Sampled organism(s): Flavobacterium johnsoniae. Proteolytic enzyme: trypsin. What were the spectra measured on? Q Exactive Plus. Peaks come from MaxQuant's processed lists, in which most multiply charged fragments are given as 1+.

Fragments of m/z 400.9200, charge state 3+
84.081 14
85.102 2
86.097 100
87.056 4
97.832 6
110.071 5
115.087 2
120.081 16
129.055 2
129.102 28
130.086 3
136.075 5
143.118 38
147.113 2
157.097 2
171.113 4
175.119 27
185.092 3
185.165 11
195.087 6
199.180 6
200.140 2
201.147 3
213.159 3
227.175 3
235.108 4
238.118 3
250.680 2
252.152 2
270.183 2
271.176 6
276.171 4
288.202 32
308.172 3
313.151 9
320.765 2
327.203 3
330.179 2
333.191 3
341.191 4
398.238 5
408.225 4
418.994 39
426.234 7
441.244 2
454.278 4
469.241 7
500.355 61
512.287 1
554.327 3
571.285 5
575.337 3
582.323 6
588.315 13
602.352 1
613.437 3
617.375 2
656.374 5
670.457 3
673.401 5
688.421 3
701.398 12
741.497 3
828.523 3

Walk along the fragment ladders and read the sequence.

The precursor at m/z 400.9200, charge 3+, has a neutral mass of 1199.738 Da.

The y series is read from the C-terminus and starts from water plus a proton (19.018):
y1 175.119: +156.101 = R
y2 288.202: +113.083 = L/I
y4 500.355: +212.153 = a gap that may be L/I + V (this step gives no order)
y5 613.437: +113.082 = L/I
y6 670.457: +57.020 = G
y7 741.497: +71.040 = A
y8 828.523: +87.026 = S
What is left from the last y ion to MH+: 372.22 = residues not identified by this step

The b-ion series, read from the N-terminus, with a start of 1.007 (one proton):
b2 276.171: +275.164 = a gap that may be F + K (this step gives no order)
b 588.315: +312.144 = residues not identified by this step
b 701.398: +113.083 = L/I

Across the two ladders, b 276.171 to the complement of y 828.523: 97.06 = P

That gives <275.164>PSAGL<212.153>LR; these steps do not settle the rest. I and L are not distinguished.

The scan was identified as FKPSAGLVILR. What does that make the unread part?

FK accounts for the 275.164 gap (calc. 275.163).
VI accounts for the 212.153 gap (calc. 212.152).
Peptide mass: 1199.739 Da (calculated).

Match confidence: 99%
Assignments: {"imm. K-NH3": 84.081, "imm. L/I": 86.097, "imm. F": 120.081, "internal GL-CO": 143.118, "internal PS-CO": 157.097, "internal GL": 171.113, "y1": 175.119, "internal PS": 185.092, "internal LV-CO": 185.165, "internal IL-CO": 199.180, "y3^2": 201.147, "internal LV": 213.159, "internal IL": 227.175, "y4^2": 250.680, "internal GLV": 270.183, "y2-NH3": 271.176, "b2": 276.171, "y2": 288.202, "internal PSAG": 313.151, "internal PSAGL": 426.234, "y4": 500.355, "b6-NH3": 571.285, "b6": 588.315, "y5": 613.437, "y6": 670.457, "a7": 673.401, "b7": 701.398, "y7": 741.497, "y8": 828.523}